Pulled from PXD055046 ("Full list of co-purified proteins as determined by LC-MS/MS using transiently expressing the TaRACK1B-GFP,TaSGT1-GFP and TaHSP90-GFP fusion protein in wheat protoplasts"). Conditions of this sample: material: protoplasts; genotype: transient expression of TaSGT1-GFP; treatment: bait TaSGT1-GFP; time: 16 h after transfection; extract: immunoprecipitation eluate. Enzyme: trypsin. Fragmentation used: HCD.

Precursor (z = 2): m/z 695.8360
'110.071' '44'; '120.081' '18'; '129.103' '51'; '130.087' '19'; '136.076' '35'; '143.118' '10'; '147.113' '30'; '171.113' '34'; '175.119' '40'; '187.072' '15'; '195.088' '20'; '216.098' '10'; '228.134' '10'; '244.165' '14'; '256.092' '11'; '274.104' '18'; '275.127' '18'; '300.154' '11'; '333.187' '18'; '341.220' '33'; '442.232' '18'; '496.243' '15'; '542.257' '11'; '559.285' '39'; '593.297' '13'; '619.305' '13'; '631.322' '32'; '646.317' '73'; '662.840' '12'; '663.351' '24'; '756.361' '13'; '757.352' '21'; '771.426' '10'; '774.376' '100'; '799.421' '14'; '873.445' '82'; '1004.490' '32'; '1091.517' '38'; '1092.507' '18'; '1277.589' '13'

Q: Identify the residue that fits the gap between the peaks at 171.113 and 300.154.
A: The distance between the peaks is 129.041, which fits the residue mass of glutamate (E), 129.043.

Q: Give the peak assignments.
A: 175.119 is y1 | 333.187 is y3 | 559.285 is y5 | 646.317 is y6 | 774.376 is y7 | 873.445 is y8 | 1004.490 is y9 | 1091.517 is y10 | 1277.589 is y12 | 171.113 is b2 | 300.154 is b3 | 542.257 is y5-NH3 | 756.361 is y7-H2O | 757.352 is y7-NH3 | 143.118 is a2 | 187.072 is internal-GE | 216.098 is internal-QS | 228.134 is internal-VQ | 256.092 is internal-GES-H2O | 274.104 is internal-GES

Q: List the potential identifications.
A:
- LGESMVQSPEGTR [99%]

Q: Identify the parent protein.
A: dynamin GTPase (LOC543429, A0A3B6PQN9), residues 332 to 344; number of other genes with the same peptide: 9.

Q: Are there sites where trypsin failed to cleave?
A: Missed sites: 0.

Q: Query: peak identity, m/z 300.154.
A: That's b3 at m/z 300.154, in other words the first 3 residues (LGE), charge 1+.